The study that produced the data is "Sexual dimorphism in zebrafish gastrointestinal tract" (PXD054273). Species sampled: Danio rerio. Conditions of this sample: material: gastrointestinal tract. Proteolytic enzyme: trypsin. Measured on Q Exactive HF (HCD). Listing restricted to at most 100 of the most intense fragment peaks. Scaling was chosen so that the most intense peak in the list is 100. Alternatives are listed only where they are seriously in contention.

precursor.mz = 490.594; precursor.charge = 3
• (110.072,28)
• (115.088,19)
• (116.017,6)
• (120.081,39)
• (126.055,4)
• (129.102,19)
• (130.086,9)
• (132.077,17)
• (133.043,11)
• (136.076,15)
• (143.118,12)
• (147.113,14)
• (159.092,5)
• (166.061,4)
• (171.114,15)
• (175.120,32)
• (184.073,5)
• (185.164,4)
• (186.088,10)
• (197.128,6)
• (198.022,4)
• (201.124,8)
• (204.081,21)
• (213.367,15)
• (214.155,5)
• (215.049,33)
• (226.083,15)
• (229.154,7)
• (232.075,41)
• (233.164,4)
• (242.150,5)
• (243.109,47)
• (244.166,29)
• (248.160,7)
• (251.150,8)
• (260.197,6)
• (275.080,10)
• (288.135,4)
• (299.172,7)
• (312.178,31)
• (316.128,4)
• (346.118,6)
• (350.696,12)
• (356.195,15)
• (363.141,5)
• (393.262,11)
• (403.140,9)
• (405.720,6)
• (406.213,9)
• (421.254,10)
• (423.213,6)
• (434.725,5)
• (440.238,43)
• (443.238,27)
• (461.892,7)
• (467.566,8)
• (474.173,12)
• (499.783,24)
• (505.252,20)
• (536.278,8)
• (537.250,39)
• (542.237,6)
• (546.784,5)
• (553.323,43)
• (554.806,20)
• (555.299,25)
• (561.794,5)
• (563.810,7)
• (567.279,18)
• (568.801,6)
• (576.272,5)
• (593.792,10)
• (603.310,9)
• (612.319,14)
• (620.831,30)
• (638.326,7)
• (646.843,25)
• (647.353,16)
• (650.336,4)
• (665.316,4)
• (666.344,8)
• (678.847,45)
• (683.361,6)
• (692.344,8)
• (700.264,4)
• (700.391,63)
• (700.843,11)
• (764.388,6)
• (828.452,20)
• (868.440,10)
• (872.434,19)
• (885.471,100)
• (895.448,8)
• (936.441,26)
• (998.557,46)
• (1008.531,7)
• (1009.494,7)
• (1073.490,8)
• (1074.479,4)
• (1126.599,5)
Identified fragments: y1 +K (147.113), y2 +L (260.197), y4 +EM(ox) (536.278), y5 +E (665.316), y6 +V (764.388), y8 +GD (936.441), y9 +H (1073.490), y9²⁺ (537.250), y10²⁺ +L (593.792), y11²⁺ +I (650.336), y12²⁺ +G (678.847), b2 +IG (171.114), y1-H2O (129.102), y1-NH3 (130.086), y8-CH4SO (872.434), y9-CH4SO (1009.494), y9-CH4SO²⁺ (505.252), y10-CH4SO²⁺ (561.794), y12-CH4SO²⁺ (646.843), a2 (143.118), imm. H (110.072)
Ranked matches:
1) IGILHGDVEEM(ox)LK 99%
Formula: C64H108N16O21S; Theoretical neutral mass: 1468.7596 Da; Intensity explained: 21%; Bonds covered: 10 of 12; Order not shown by the fragments: G6-D7, E10-M11
Looks chimeric with: AC(cam)NQLGQFLQHR [z=3] - y1 (175.120), b2 (232.075), y2 (312.178), b3 (346.118), y3 (440.238), y4 (553.323), y5 (700.391), y6 (828.452), y7 (885.471), y8 (998.557)